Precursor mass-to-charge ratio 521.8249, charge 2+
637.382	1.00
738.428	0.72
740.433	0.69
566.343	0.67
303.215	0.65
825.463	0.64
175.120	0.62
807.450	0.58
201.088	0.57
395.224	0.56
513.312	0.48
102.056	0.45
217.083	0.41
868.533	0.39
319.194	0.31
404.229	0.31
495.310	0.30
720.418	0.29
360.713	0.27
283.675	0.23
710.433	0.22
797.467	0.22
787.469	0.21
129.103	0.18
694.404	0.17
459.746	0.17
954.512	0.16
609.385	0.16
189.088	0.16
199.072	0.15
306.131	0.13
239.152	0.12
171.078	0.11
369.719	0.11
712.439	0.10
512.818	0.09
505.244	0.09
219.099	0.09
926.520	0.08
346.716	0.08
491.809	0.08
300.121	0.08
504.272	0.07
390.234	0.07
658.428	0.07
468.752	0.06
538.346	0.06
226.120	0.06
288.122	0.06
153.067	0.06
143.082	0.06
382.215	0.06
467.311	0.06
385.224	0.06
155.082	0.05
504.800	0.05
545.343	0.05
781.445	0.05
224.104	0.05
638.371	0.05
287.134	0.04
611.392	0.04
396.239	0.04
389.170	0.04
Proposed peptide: VRELLEKR (near certain)
Chemical formula: C45H83N15O13
Mass error: +5.5 ppm
Matched intensity: 28%
Bond coverage: 6 of 7
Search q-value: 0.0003
Protein: DUF883 domain-containing protein (C3Y92_00885, A0A4P6HJA3)
Residues: 40-47
Observed mass: 1041.635 Da
Interpreted peaks: 175.120 = y1, 303.215 = y2, 545.343 = y4, 658.428 = y5, 787.469 = y6, 385.224 = b3, 611.392 = b5, 740.433 = b6, 868.533 = b7, 239.152 = b2-NH3, 712.439 = a6, 512.818 = parent-H2O++, 513.312 = parent-NH3++, 102.056 = Imm-E
Likely co-fragmented peptide: RPAAVAATSEA, charge 2, m/z 522.28; its peaks: 219.099 = y2, 306.131 = y3, 396.239 = b4, 495.310 = b5, 566.343 = b6, 637.382 = b7, 738.428 = b8, 825.463 = b9

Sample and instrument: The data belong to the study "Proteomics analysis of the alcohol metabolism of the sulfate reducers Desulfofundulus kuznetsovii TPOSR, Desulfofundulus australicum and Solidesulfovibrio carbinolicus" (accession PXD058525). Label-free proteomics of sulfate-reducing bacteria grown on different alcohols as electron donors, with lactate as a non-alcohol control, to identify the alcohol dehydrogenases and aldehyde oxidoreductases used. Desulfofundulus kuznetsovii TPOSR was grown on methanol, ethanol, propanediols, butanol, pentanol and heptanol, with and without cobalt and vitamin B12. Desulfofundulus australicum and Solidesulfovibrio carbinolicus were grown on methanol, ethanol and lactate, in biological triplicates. Sample details: material: cells; genotype: wild type; treatment: electron donor: methanol; dose: 20 mM; medium: sulfate basal medium with cobalt and vitamin B12; time: mid-exponential phase. The protease here was trypsin. Acquisition details: instrument Orbitrap Exploris 480, fragmentation HCD.